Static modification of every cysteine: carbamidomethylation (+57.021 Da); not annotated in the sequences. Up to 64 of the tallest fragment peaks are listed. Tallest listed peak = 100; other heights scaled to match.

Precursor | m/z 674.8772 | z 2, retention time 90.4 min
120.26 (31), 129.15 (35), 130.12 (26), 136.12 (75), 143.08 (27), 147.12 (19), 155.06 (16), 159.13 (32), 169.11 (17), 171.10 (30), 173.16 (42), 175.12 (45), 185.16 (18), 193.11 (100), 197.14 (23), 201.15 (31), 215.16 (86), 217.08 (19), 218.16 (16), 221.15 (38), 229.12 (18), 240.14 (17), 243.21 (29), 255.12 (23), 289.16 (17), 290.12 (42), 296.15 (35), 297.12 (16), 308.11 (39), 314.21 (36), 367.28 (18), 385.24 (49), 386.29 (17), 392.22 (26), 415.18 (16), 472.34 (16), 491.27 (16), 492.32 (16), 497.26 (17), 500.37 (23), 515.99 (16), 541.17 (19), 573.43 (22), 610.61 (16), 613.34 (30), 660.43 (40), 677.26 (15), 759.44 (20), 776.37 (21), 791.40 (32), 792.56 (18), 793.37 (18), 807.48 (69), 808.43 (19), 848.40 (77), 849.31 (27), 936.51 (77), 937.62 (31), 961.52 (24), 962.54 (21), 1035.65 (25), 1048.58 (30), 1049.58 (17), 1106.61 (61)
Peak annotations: 175.12 -> y(1) +R | 472.34 -> y(4) +ALL | 573.43 -> y(5) +T | 660.43 -> y(6) +S | 807.48 -> y(7) +F | 936.51 -> y(8) +E | 1035.65 -> y(9) +V | 1106.61 -> y(10) +A | 610.61 -> y(11)^2 +I | 243.21 -> b(2) +EI | 314.21 -> b(3) +A | 776.37 -> b(7) | 296.15 -> b(3)-18 | 215.16 -> a(2) | 385.24 -> a(4) | 120.26 -> imm. F | 808.43 -> y(7)+i | 937.62 -> y(8)+i
Candidate: EIAVEFSTALLR (0.99)
Modifications: none
Elemental formula: C61H101N15O19
Share of listed intensity explained: 36%

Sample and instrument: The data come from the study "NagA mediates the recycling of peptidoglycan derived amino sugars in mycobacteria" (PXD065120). The biological source of the sample is Mycolicibacterium smegmatis. Recorded for this sample: material: whole cells; medium: Middlebrook 7H9; time: mid-exponential phase (OD600 0.8); genotype: nagA deletion mutant. Digestion of the proteins employed trypsin. The spectra were recorded on Orbitrap Fusion. The fragment scans are low resolution (about ±0.5 m/z).